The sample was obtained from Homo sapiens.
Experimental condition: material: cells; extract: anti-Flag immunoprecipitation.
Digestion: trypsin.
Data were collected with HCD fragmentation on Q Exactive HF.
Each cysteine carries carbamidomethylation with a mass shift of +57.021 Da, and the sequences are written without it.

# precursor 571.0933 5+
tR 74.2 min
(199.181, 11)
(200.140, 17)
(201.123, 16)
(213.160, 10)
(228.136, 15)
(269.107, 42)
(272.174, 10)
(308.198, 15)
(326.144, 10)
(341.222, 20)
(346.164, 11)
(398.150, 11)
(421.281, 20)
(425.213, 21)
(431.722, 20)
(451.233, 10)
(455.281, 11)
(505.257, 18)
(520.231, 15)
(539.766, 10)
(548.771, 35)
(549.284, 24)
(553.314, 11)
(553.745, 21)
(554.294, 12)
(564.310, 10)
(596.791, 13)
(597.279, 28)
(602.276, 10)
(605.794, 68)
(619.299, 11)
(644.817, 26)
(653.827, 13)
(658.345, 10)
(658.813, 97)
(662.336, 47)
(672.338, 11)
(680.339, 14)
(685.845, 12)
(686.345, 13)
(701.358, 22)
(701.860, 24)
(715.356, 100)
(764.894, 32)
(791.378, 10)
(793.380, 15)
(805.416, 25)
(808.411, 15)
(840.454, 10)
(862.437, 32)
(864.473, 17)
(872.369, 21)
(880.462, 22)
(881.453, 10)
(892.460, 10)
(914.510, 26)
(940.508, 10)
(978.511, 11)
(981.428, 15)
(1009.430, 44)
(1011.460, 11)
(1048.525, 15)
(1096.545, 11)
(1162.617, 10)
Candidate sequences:
1) MHEQQFAHPPLLVLNSFGPHGMHVK (confidence 0.99)
Mods: none | Theoretical neutral mass: 2850.4210 Da | Mass error: +3.2 ppm | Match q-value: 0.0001 | Protein: Suppressor of SWI4 1 homolog (PPAN, Q9NQ55) | Location: 130-154 | Neutral mass: 2850.430 Da | Stretches of unproven order: M1-H2, Q4-A7, P19-K25
Fragment ions: 805.416 -> y7 | 862.437 -> y8 | 431.722 -> y8²⁺ | 505.257 -> y9²⁺ | 1096.545 -> y10 | 548.771 -> y10²⁺ | 605.794 -> y11²⁺ | 662.336 -> y12²⁺ | 269.107 -> b2 | 398.150 -> b3 | 872.369 -> b7 | 1009.430 -> b8 | 553.745 -> b9²⁺ | 602.276 -> b10²⁺ | 658.813 -> b11²⁺ | 715.356 -> b12²⁺ | 764.894 -> b13²⁺ | 539.766 -> y10-H2O²⁺ | 596.791 -> y11-H2O²⁺ | 597.279 -> y11-NH3²⁺ | 653.827 -> y12-NH3²⁺ | 864.473 -> y16-H2O²⁺ | 200.140 -> LN-CO internal | 213.160 -> LV internal | 228.136 -> LN internal | 308.198 -> PPL internal | 421.281 -> PPLL internal